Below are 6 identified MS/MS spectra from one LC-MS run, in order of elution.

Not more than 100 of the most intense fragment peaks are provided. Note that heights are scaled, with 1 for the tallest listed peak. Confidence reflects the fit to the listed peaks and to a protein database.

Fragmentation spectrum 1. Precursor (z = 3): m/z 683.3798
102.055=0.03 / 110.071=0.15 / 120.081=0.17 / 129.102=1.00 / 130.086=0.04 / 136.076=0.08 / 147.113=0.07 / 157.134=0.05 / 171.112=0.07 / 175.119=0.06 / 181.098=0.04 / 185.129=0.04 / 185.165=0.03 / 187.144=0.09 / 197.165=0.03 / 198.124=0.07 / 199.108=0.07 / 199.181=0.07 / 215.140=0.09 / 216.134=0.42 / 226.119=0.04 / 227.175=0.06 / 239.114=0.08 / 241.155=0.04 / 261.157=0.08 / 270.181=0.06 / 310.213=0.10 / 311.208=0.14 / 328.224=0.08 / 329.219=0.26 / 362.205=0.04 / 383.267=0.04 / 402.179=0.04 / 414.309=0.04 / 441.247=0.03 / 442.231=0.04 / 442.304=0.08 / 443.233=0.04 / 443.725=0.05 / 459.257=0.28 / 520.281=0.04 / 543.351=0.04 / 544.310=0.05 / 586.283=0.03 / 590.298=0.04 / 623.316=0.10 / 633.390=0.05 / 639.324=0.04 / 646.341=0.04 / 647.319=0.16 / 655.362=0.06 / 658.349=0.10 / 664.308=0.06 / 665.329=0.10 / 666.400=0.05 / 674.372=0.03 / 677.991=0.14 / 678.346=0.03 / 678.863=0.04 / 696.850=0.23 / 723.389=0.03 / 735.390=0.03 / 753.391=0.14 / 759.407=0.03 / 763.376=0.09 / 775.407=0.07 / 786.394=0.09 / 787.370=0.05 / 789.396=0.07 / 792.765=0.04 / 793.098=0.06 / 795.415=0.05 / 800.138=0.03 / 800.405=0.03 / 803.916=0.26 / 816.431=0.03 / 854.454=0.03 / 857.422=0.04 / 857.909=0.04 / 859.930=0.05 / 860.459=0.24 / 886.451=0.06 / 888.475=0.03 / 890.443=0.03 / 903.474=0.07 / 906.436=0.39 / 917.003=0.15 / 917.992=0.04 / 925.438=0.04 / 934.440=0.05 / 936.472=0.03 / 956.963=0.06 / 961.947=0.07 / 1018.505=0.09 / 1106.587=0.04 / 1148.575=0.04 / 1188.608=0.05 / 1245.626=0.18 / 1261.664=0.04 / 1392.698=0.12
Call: SKIITLFGGLDQKGMPTNK (confidence 99%)
PTMs: none
Elemental formula: C91H154N24O27S
Matched intensity: 62%
Bond coverage: 16 of 18
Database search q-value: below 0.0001
Precursor neutral mass: 2047.118 Da
Fragment annotation: [(120.081, "F immonium"), (129.102, "y1-H2O"), (130.086, "y1-NH3"), (147.113, "y1"), (171.112, "internal GL"), (187.144, "internal IT-CO"), (198.124, "b2-H2O"), (199.108, "b2-NH3"), (199.181, "internal II-CO"), (215.140, "internal IT"), (216.134, "b2"), (227.175, "internal II"), (261.157, "y2"), (310.213, "internal IIT-H2O"), (311.208, "b3-H2O"), (328.224, "internal IIT"), (329.219, "b3"), (362.205, "y3"), (414.309, "a4"), (441.247, "y4-H2O"), (442.231, "y4-NH3"), (442.304, "b4"), (443.233, "y8-H2O++"), (443.725, "y8-NH3++"), (459.257, "y4"), (543.351, "b5"), (590.298, "y5"), (623.316, "y12++"), (647.319, "y6"), (696.850, "y13++"), (753.391, "y14++"), (775.407, "y7"), (803.916, "y15++"), (860.459, "y16++"), (886.451, "y8-NH3"), (903.474, "y8"), (917.003, "y17++"), (1018.505, "y9"), (1188.608, "y11"), (1245.626, "y12"), (1392.698, "y13")]

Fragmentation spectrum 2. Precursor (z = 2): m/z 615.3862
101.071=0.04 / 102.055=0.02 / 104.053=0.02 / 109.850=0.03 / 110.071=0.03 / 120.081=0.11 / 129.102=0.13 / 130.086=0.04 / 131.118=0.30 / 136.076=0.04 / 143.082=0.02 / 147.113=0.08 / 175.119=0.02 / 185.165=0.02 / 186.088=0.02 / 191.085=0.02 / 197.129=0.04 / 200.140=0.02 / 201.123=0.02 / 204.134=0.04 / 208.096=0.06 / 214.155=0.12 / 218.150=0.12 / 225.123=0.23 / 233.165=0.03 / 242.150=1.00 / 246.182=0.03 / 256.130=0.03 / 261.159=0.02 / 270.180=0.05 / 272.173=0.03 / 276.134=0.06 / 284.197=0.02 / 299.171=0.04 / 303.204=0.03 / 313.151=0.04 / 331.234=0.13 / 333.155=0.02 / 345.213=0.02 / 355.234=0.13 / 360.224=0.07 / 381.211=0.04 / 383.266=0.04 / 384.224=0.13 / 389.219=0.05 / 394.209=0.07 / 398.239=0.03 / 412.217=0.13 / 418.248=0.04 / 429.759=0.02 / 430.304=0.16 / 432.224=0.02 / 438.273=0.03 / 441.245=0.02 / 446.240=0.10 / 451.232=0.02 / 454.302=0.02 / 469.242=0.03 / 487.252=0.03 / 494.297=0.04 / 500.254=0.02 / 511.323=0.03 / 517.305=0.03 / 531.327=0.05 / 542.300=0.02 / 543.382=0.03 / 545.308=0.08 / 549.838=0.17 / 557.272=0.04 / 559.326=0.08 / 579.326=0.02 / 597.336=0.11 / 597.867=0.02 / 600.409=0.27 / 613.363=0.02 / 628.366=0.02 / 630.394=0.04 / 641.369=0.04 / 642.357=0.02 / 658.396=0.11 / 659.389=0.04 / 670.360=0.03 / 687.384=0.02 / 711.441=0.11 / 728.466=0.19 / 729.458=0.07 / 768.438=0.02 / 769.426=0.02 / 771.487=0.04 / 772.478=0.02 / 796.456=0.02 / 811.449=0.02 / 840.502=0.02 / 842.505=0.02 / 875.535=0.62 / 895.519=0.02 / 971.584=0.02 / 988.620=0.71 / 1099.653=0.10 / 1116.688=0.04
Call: IQIFQGIVIAK (confidence 99%)
PTMs: none
Elemental formula: C59H100N14O14
Matched intensity: 66%
Bond coverage: 10 of 10
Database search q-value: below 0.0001
Precursor neutral mass: 1228.758 Da
Fragment annotation: [(101.071, "Q immonium"), (120.081, "F immonium"), (129.102, "y1-H2O"), (130.086, "y1-NH3"), (147.113, "y1"), (186.088, "internal QG"), (200.140, "y2-H2O"), (201.123, "y2-NH3"), (214.155, "a2"), (218.150, "y2"), (225.123, "b2-NH3"), (233.165, "internal IF-CO"), (242.150, "b2"), (261.159, "internal IF"), (270.180, "internal GIV"), (276.134, "internal FQ"), (284.197, "internal VIA"), (299.171, "internal QGI"), (331.234, "y3"), (333.155, "internal FQG"), (355.234, "b3"), (383.266, "internal GIVI"), (389.219, "internal QIF"), (398.239, "internal QGIV"), (429.759, "y8-NH3++"), (430.304, "y4"), (438.273, "y8++"), (446.240, "internal IFQG"), (543.382, "y5"), (600.409, "y6"), (659.389, "a6"), (670.360, "b6-NH3"), (687.384, "b6"), (711.441, "y7-NH3"), (728.466, "y7"), (875.535, "y8"), (971.584, "y9-NH3"), (988.620, "y9"), (1099.653, "y10-NH3"), (1116.688, "y10")]

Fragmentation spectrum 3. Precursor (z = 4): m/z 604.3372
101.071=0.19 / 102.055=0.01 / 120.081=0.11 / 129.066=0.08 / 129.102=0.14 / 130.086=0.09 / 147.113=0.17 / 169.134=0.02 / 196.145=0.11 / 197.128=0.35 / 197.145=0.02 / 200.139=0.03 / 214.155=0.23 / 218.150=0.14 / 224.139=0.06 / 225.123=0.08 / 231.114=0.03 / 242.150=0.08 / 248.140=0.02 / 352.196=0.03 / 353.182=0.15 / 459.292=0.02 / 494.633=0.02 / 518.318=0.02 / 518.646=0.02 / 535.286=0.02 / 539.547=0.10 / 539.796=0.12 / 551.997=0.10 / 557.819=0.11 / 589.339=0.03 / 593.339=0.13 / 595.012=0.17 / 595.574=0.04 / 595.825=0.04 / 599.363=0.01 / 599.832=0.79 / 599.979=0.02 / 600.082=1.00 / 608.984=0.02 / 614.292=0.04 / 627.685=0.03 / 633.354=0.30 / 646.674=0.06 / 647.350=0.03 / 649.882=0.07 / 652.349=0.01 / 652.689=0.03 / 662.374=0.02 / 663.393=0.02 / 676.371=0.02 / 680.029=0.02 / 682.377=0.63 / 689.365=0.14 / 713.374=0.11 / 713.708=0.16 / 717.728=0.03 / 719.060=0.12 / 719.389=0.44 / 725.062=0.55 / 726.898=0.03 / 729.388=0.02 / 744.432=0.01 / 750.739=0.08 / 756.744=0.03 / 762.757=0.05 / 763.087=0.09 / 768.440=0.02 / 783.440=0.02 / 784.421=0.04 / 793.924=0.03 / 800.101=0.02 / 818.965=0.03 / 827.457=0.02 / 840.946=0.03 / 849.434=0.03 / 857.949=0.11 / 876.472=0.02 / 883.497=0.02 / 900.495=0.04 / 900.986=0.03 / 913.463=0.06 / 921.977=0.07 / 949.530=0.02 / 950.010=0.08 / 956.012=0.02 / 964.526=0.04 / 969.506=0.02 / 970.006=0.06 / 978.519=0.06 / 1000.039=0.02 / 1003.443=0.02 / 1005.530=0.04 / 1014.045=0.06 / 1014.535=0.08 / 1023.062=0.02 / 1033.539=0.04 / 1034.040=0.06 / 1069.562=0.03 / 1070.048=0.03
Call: QIQFDETARQALLRGVEQIAK (confidence 99%)
PTMs: none
Elemental formula: C105H176N32O33
Matched intensity: 61%
Bond coverage: 13 of 20
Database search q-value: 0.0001
Precursor neutral mass: 2413.320 Da
Fragment annotation: [(101.071, "a1"), (102.055, "E immonium"), (120.081, "F immonium"), (129.102, "y1-H2O"), (130.086, "y1-NH3"), (147.113, "y1"), (200.139, "y2-H2O"), (214.155, "a2"), (218.150, "y2"), (224.139, "b2-H2O"), (225.123, "b2-NH3"), (242.150, "b2"), (352.196, "b3-H2O"), (353.182, "b3-NH3"), (459.292, "y4"), (494.633, "y13+++"), (518.318, "y14+++"), (551.997, "y15+++"), (595.012, "y16+++"), (599.832, "parent-H2O++++"), (600.082, "parent-NH3++++"), (614.292, "b5-H2O"), (633.354, "y17+++"), (663.393, "y12++"), (682.377, "y18+++"), (725.062, "y19+++"), (744.432, "y7"), (756.744, "b20+++"), (762.757, "y20+++"), (763.087, "y20+++ iso1"), (883.497, "y8-NH3"), (949.530, "y17++"), (969.506, "b17-H2O++"), (970.006, "b17-NH3++"), (978.519, "b17++"), (1023.062, "y18++"), (1033.539, "b18-H2O++"), (1034.040, "b18-NH3++")]

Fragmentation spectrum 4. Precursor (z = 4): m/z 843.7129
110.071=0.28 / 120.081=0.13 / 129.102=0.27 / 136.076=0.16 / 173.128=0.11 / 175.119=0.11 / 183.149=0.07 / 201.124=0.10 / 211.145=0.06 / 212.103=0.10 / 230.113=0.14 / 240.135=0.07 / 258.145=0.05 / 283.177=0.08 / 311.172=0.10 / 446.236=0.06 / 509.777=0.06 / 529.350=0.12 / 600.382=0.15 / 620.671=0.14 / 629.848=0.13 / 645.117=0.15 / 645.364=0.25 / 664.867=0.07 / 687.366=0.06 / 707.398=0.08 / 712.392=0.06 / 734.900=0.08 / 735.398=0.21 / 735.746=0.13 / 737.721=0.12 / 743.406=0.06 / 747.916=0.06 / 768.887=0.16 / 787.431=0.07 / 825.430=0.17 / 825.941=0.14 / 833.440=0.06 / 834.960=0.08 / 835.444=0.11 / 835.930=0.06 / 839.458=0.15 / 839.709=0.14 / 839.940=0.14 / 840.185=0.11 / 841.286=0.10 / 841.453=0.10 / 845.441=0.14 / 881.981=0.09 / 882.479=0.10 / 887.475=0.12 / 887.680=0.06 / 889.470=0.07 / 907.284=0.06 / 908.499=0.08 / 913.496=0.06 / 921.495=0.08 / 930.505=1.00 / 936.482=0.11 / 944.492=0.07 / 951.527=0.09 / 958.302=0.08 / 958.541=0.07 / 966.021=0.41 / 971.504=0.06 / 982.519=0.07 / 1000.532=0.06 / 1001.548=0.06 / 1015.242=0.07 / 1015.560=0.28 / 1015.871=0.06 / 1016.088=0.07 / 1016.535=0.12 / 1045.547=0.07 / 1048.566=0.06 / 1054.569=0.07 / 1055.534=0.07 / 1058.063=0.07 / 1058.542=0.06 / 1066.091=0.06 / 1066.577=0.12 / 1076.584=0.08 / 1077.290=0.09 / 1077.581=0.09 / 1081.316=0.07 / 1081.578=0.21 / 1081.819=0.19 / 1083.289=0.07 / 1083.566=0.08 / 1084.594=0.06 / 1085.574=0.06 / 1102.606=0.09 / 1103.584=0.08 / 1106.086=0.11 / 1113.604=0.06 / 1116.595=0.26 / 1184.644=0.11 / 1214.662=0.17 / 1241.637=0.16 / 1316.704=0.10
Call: AGTVTEEKKPVTTVAPLLYDLTSLQREAANR (confidence 90%)
PTMs: none
Elemental formula: C147H247N41O49
Matched intensity: 39%
Bond coverage: 13 of 30
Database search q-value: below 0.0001
Precursor neutral mass: 3370.822 Da
Fragment annotation: [(136.076, "Y immonium"), (175.119, "y1"), (212.103, "b3-H2O"), (230.113, "b3"), (311.172, "b4-H2O"), (620.671, "y16+++"), (629.848, "y11++"), (687.366, "y12++"), (712.392, "b14-H2O++"), (747.916, "b15-H2O++"), (768.887, "y13++"), (825.430, "y14++"), (839.458, "parent-NH3++++"), (839.709, "parent-NH3++++ iso1"), (881.981, "y15++"), (882.479, "y15++ iso1"), (921.495, "y16-H2O++"), (930.505, "y16++"), (944.492, "b9"), (966.021, "y17++"), (1015.560, "y18++"), (1048.566, "b20-H2O++"), (1066.091, "y19++"), (1066.577, "b30+++"), (1116.595, "y20++"), (1214.662, "y22++"), (1241.637, "y11-NH3")]
Another precursor seems to contribute: ISGLTVDLTLEVGQGGK (2+), giving b2 201.124, b3 258.145, y5 446.236, y8 787.431, y13 1316.704

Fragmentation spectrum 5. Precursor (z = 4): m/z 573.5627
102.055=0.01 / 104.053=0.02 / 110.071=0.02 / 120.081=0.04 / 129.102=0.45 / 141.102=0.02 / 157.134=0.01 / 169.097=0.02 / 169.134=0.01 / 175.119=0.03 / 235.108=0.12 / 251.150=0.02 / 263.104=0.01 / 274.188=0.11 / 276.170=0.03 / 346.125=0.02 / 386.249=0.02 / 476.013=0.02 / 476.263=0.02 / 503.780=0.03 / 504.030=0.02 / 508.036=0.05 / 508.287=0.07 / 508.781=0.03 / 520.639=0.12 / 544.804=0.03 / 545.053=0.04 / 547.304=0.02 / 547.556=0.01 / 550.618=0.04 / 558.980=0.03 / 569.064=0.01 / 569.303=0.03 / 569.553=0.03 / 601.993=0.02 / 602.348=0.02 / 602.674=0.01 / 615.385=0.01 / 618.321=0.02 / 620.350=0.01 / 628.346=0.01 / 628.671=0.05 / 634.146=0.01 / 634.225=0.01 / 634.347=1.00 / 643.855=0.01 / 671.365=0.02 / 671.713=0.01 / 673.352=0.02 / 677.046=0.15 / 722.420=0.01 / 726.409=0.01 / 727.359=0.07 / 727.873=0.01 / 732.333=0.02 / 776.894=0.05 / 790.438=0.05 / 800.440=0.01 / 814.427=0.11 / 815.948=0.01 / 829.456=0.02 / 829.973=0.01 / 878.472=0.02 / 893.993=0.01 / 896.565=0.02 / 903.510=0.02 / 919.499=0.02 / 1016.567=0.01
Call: DFKPEDVQRYLERIVEVR (confidence 99%)
PTMs: none
Elemental formula: C102H163N29O31
Matched intensity: 61%
Bond coverage: 10 of 17
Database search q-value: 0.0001
Precursor neutral mass: 2290.222 Da
Fragment annotation: [(102.055, "E immonium"), (120.081, "F immonium"), (175.119, "y1"), (235.108, "a2"), (263.104, "b2"), (274.188, "y2"), (276.170, "internal FK"), (386.249, "y6++"), (476.013, "y15++++"), (476.263, "y15++++ iso1"), (508.036, "y16++++"), (508.287, "y16++++ iso1"), (520.639, "y12+++"), (544.804, "y17++++"), (545.053, "y17++++ iso1"), (547.304, "internal VQRY"), (558.980, "y13+++"), (569.064, "parent-H2O++++"), (569.303, "parent-NH3++++"), (569.553, "parent-NH3++++ iso1"), (601.993, "y14+++"), (615.385, "y5"), (634.347, "y15+++"), (673.352, "b16+++"), (677.046, "y16+++"), (722.420, "y11-NH3++"), (732.333, "b6"), (829.456, "y13-NH3++"), (893.993, "y14-NH3++")]

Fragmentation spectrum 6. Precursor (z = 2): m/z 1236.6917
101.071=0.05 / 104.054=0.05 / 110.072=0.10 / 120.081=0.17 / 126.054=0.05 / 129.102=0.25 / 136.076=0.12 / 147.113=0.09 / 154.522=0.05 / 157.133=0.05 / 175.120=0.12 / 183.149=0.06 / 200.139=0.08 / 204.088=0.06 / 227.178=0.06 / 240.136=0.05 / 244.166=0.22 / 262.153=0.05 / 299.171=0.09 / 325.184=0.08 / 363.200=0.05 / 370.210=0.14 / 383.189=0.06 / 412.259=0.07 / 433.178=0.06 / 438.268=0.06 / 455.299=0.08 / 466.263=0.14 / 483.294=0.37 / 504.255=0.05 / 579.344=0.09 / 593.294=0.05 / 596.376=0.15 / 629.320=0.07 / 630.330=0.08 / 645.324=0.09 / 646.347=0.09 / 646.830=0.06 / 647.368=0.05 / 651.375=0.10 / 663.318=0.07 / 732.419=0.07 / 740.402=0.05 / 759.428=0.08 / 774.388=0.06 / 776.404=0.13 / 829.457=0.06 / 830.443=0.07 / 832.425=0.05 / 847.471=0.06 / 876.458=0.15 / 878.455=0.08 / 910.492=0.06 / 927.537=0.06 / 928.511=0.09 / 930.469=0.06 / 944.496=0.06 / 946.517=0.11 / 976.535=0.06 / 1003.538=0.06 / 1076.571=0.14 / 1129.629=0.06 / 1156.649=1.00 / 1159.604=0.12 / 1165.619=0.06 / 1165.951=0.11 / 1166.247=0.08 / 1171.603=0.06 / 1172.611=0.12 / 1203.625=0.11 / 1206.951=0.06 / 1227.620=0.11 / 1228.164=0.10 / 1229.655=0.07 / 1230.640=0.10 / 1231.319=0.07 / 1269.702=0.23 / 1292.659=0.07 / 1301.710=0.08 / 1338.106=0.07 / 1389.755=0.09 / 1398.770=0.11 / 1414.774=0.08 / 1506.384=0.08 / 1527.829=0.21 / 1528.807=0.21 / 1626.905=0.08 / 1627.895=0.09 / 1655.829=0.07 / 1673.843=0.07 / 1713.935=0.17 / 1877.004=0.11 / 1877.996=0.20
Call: AIANLIYSVEEIPLGIINWTSR (confidence 90%)
PTMs: none
Elemental formula: C114H182N28O33
Matched intensity: 45%
Bond coverage: 15 of 21
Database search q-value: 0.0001
Precursor neutral mass: 2471.369 Da
Fragment annotation: [(136.076, "Y immonium"), (157.133, "a2"), (175.120, "y1"), (262.153, "y2"), (299.171, "internal IAN"), (363.200, "y3"), (370.210, "b4"), (412.259, "internal IANL"), (455.299, "a5"), (466.263, "b5-NH3"), (483.294, "b5"), (579.344, "b6-NH3"), (596.376, "b6"), (663.318, "y5"), (759.428, "b7"), (776.404, "y6"), (829.457, "b8-NH3"), (927.537, "b9-H2O"), (928.511, "b9-NH3"), (930.469, "y16-NH3++"), (946.517, "y8"), (1156.649, "y10"), (1203.625, "b11"), (1228.164, "parent-NH3++"), (1398.770, "y12"), (1527.829, "y13"), (1626.905, "y14"), (1627.895, "y14 iso1"), (1713.935, "y15"), (1877.004, "y16"), (1877.996, "y16 iso1")]

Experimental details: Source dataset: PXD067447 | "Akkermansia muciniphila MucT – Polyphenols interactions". The sample derives from Akkermansia muciniphila ATCC BAA-835. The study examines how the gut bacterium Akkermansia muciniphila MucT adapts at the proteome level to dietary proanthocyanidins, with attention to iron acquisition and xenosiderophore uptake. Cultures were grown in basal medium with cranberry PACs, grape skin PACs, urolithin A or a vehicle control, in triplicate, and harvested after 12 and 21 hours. The sample: strain: MucT (ATCC BAA-835); material: cells; medium: basal medium; treatment: vehicle control; time: 21 h. Cleaved with trypsin. The mass spectrometer used was Orbitrap Exploris 480, with HCD as the fragmentation method.